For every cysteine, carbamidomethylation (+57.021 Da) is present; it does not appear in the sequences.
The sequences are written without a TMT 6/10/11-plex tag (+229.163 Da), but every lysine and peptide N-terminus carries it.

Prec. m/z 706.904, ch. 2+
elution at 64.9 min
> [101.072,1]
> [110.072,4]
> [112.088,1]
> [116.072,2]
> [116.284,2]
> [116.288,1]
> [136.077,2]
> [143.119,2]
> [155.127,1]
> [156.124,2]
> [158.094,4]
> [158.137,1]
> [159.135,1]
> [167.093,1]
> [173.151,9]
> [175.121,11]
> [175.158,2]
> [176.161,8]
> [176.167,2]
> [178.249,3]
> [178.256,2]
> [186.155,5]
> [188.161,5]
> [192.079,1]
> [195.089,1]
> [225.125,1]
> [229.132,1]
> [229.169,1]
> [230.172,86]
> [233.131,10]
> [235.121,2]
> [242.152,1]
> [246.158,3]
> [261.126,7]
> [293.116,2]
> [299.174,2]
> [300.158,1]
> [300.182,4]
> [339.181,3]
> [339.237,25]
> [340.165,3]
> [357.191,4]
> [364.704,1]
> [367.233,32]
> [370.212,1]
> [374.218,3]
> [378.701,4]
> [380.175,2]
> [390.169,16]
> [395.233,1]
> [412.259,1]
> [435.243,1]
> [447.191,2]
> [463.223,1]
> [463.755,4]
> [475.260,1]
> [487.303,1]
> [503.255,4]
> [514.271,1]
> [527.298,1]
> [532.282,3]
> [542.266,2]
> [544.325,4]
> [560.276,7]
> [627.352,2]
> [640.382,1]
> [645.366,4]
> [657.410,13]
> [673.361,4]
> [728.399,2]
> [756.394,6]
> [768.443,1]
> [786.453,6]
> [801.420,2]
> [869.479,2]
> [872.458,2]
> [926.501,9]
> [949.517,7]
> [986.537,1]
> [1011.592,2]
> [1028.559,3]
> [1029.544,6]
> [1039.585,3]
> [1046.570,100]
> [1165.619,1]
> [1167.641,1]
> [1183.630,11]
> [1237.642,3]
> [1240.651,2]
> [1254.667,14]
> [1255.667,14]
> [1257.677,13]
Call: HPYELGIQAR [secure, 99%]
Modifications: only the fixed ones
Formula: C61[13C]4H102N17[15N]O17
Explained intensity: 74%
Backbone bonds with an ion: 9 of 9
From protein: Cob(I)alamin adenosyltransferase (Dhaf_3008, B8FYV8)
Protein's organism: Desulfitobacterium hafniense
Measured neutral mass: 1411.793 Da
Order taken from the database: none
Peak labels:
mz,ion
101.072,imm(Q)
110.072,imm(H)
112.088,imm(R-NH3)
136.077,imm(Y)
158.094,y1-NH3+
175.121,y1+
229.132,y2-NH3+
230.172,whole tag
233.131,internal PY-CO
242.152,internal IQ
246.158,y2+
261.126,internal PY
293.116,internal YE
299.174,internal GIQ
300.158,internal ELG
339.237,a1+
357.191,y3-NH3+
367.233,b1+
370.212,internal GIQA
374.218,y3+
390.169,internal PYE
412.259,internal LGIQ
435.243,b5++
463.223,internal YELG
463.755,b6++
475.260,y8++
487.303,y4+
503.255,internal PYEL
527.298,y5-NH3+
544.325,y5+
560.276,internal PYELG
627.352,b3+
640.382,y6-NH3+
657.410,y6+
673.361,internal PYELGI
728.399,a4+
756.394,b4+
768.443,y7-H2O+
786.453,y7+
869.479,b5+
926.501,b6+
949.517,y8+
1011.592,a7+
1028.559,y9-H2O+
1029.544,y9-NH3+
1039.585,b7+
1046.570,y9+
1167.641,b8+

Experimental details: Taxon: Desulfitobacterium hafniense DCB-2. The sample: strain: DCB-2; material: cells; extract: OFF-Gel peptide fraction; fraction: 09. Cleavage enzyme: trypsin. MS/MS on Orbitrap Fusion Lumos, fragmentation by HCD.